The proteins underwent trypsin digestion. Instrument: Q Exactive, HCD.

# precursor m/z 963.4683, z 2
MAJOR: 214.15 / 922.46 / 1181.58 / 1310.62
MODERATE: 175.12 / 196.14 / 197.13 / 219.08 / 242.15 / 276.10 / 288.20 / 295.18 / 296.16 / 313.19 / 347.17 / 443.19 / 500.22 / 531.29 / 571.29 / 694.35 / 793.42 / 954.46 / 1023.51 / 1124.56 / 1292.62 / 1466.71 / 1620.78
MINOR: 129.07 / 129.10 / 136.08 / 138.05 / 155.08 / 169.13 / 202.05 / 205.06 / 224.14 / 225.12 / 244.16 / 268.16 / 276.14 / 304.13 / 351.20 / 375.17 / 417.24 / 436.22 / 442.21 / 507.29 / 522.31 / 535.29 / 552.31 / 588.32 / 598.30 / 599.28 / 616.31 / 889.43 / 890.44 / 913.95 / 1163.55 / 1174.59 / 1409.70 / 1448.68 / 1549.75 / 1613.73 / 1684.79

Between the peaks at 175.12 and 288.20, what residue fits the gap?
Peak-to-peak difference 113.08; matches leucine or isoleucine (L/I), residue mass 113.08.

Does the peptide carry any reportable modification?
Yes, record oxidation on M4.

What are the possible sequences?
1) QIAM[+15.9949]GVEGTTEVYNEIR (0.99)

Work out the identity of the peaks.
136.08 immonium Y | 175.12 y1 | 205.06 internal M[+15.9949]G | 214.15 a2 | 219.08 internal AM[+15.9949] | 224.14 b2-H2O | 225.12 b2-NH3 | 242.15 b2 | 276.10 internal AM[+15.9949]G | 288.20 y2 | 295.18 b3-H2O | 296.16 b3-NH3 | 304.13 internal M[+15.9949]GV | 313.19 b3 | 375.17 internal AM[+15.9949]GV | 417.24 y3 | 442.21 b4-H2O | 443.19 b4-NH3 | 500.22 b5-NH3 | 531.29 y4 | 552.31 b6-CH4SO | 588.32 a6 | 598.30 b6-H2O | 599.28 b6-NH3 | 616.31 b6 | 694.35 y5 | 793.42 y6 | 890.44 y16-H2O 2+ | 922.46 y7 | 954.46 parent-H2O 2+ | 1023.51 y8 | 1124.56 y9 | 1181.58 y10 | 1292.62 y11-H2O | 1310.62 y11 | 1409.70 y12 | 1466.71 y13 | 1549.75 y14-CH4SO | 1620.78 y15-CH4SO | 1684.79 y15

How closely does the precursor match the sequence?
Error in ppm: +1.0 (calculated m/z 963.4673).

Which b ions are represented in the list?
b2, b3 and b6.

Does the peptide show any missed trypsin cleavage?
No missed sites.